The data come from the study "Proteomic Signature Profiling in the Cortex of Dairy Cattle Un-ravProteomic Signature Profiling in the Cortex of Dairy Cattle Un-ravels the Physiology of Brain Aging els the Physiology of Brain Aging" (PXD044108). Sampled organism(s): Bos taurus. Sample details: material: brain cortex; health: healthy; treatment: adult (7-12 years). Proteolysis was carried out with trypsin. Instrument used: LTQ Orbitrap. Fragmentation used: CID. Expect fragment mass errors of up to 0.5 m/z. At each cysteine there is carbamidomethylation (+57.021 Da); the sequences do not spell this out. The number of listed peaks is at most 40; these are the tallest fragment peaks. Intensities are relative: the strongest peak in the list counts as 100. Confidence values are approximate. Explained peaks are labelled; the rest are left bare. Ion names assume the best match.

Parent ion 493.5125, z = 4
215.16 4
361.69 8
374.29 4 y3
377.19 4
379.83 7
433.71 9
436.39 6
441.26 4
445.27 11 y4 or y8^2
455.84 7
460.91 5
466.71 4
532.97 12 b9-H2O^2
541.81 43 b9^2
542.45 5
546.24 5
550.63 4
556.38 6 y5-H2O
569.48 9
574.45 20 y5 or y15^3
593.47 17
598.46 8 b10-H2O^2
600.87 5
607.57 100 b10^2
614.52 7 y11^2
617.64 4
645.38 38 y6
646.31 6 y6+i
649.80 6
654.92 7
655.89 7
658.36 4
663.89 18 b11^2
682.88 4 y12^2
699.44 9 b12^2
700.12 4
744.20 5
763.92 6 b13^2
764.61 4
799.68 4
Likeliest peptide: HLNLEHHSNMIAEAVKK
Match confidence: confident, 99%
Alternative assignments: none
Mods: none
Calculated mass: 1970.0156 Da
Precursor mass error: +2.7 ppm
Intensity explained: 66%
Cleavages seen: 8 of 16
Measured neutral mass: 1970.021 Da
Order not fixed by the main ion series: H1-E5, H7-N9, V15-K17